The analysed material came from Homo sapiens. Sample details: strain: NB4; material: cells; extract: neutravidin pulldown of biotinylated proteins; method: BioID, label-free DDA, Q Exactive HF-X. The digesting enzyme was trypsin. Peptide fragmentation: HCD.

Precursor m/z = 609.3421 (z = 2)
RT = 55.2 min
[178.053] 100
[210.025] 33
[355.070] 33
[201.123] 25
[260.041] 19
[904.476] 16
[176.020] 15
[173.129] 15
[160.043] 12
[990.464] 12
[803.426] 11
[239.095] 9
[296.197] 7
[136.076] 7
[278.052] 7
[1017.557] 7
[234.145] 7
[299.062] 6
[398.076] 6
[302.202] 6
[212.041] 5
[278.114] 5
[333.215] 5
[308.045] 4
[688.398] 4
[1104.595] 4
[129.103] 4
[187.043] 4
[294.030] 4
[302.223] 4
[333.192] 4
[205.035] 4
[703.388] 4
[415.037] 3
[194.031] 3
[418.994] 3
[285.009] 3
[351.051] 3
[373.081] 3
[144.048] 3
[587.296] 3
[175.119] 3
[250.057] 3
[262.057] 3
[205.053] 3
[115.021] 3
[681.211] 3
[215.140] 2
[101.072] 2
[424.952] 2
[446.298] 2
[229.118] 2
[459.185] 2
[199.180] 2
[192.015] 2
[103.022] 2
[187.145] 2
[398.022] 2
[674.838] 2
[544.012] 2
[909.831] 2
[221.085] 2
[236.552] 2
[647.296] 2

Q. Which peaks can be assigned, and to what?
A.
  234.145 y2 +SK
  333.215 y3 +V
  446.298 y4 +I
  688.398 y6 +NQ
  803.426 y7 +D
  904.476 y8 +T
  1017.557 y9 +L
  1104.595 y10 +S
  201.123 b2 +LS
  129.103 y1-H2O
  296.197 b3-H2O
  173.129 a2
  459.185 int TDNQ
  101.072 Imm-Q

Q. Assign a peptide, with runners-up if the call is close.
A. LSLTDNQIVSK
Reliability: confident